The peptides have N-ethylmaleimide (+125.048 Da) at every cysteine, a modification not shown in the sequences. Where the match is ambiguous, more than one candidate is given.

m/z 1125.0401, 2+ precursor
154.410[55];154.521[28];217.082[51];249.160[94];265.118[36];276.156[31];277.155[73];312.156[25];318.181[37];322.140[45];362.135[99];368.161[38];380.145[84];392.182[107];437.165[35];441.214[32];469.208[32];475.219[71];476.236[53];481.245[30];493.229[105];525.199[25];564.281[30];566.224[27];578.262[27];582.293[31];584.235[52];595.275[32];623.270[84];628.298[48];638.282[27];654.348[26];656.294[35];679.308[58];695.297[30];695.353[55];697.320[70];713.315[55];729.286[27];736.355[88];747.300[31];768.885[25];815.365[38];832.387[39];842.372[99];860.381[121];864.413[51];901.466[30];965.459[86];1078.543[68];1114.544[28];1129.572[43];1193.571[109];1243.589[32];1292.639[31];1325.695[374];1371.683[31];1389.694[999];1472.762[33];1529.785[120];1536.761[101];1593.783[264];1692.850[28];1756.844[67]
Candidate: LYDTYGFPVDLTQLM[Oxidation]AEEK
Confidence: 99%
Could also be: none found
PTMs: oxidation on M15 | Chemical formula: C102H153N21O34S | Intensity explained: 86% | Cleavages seen: 15 of 18 | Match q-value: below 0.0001 | Observed mass: 2248.066 Da | Stretches of unproven order: L1-Y2, A16-E17, E18-K19
Matched peaks: y2 at 276.156, y4 at 476.236, y5 at 623.270, y6 at 736.355, y7 at 864.413, y8 at 965.459, y9 at 1078.543, y10 at 1193.571, y11 at 1292.639, y12 at 1389.694, y12++ at 695.353, y13 at 1536.761, y13++ at 768.885, y14 at 1593.783, y15 at 1756.844, b2 at 277.155, b3 at 392.182, b4 at 493.229, b5 at 656.294, b6 at 713.315, b7 at 860.381, y8-CH4SO at 901.466, y10-CH4SO at 1129.572, y12-CH4SO at 1325.695, y12-H2O at 1371.683, y13-CH4SO at 1472.762, y14-CH4SO at 1529.785, y15-CH4SO at 1692.850, b4-H2O at 475.219, b5-H2O at 638.282, b6-H2O at 695.297, b7-H2O at 842.372, a2 at 249.160, a5 at 628.298, a7 at 832.387, internal DT at 217.082, internal TY at 265.118, internal PVD at 312.156, internal TYG at 322.140, internal YDT-H2O at 362.135, internal YGF at 368.161, internal YDT at 380.145, internal DTYG at 437.165, internal TYGF at 469.208, internal PVDLTQ at 654.348

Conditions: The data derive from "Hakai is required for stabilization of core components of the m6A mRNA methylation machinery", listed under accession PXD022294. The specimen is from Drosophila melanogaster. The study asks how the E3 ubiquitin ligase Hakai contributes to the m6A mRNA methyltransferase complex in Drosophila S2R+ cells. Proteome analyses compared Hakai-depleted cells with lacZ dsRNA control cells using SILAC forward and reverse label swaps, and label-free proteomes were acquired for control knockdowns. The enzyme used for digestion was trypsin. Tandem mass spectra were obtained on Q Exactive Plus by means of HCD fragmentation.